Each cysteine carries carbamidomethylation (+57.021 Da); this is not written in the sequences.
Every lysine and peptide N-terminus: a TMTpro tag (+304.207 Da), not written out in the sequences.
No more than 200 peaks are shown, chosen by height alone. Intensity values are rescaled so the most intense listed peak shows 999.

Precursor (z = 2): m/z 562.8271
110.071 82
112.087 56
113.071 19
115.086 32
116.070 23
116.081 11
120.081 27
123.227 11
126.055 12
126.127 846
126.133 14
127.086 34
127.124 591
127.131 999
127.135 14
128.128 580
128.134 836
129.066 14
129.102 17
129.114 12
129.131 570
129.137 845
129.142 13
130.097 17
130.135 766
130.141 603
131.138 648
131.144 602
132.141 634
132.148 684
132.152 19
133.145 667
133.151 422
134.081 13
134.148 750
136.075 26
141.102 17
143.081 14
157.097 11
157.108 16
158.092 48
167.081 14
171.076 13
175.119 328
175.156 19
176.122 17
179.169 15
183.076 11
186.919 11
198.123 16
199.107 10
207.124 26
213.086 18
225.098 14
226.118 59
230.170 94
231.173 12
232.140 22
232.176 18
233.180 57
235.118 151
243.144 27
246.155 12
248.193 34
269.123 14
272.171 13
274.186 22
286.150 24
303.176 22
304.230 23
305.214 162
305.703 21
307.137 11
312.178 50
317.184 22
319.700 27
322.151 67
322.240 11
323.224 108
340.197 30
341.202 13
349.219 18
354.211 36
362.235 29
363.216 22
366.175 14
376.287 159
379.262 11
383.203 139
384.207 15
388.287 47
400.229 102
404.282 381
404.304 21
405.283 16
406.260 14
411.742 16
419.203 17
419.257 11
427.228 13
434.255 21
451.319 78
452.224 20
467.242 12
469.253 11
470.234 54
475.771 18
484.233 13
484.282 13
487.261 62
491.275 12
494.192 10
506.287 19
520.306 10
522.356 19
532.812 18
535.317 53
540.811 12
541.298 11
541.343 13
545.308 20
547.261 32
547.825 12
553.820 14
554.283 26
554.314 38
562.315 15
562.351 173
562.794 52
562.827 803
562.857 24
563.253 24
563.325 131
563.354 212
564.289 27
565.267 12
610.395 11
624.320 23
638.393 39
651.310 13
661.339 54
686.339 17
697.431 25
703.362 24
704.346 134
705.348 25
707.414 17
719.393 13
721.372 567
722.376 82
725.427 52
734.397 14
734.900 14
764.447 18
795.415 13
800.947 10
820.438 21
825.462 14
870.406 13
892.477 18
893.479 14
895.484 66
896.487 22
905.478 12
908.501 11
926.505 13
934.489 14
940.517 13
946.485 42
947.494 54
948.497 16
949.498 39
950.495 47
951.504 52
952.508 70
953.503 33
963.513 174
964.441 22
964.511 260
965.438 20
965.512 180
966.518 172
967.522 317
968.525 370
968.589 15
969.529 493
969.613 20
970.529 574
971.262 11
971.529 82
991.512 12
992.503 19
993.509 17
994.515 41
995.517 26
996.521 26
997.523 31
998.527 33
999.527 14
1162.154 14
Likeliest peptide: VPHSPQR
Conf.: 0.99
Mods: only the fixed ones
Chemical formula: C43[13C]7H82N14[15N]2O13
Share of listed intensity explained: 71%
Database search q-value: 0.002
Species: Homo sapiens
Observed mass: 1123.640 Da
Residues the ladder does not order: none
Assignments: 110.07: imm. H, 112.09: imm. R-NH3, 126.13: tag reporter, 126.13: tag reporter, 127.12: tag reporter, 127.13: tag reporter, 127.14: tag reporter, 128.13: tag reporter, 128.13: tag reporter, 129.11: imm. R, 129.13: tag reporter, 129.14: tag reporter, 129.14: tag reporter, 130.14: tag reporter, 130.14: tag reporter, 131.14: tag reporter, 131.14: tag reporter, 132.14: tag reporter, 132.15: tag reporter, 132.15: tag reporter, 133.15: tag reporter, 133.15: tag reporter, 134.15: tag reporter, 157.11: y1-H2O, 158.09: y1-NH3, 175.12: y1, 176.12: y1 isotope, 286.15: y2-NH3, 303.18: y2, 305.21: intact tag, 322.15: internal PHS, 354.21: b4-H2O++, 363.22: b4++, 376.29: a1, 383.20: y3-NH3, 384.21: y3-NH3 isotope, 400.23: y3, 404.28: b1, 405.28: b1 isotope, 411.74: b5++, 419.20: internal PHSP, 469.25: y4-H2O, 470.23: y4-NH3, 475.77: b6++, 487.26: y4, 547.26: internal PHSPQ, 553.82: parent-H2O++, 554.31: parent-NH3++, 562.83: parent++, 563.33: parent++ isotope, 610.40: a3, 624.32: y5, 638.39: b3, 697.43: a4, 703.36: y6-H2O, 704.35: y6-NH3, 705.35: y6-NH3 isotope, 707.41: b4-H2O, 721.37: y6, 722.38: y6 isotope, 725.43: b4

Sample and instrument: Biological source: Homo sapiens. Protein digestion was performed with trypsin. Which instrument and fragmentation? Orbitrap Exploris 480 and HCD.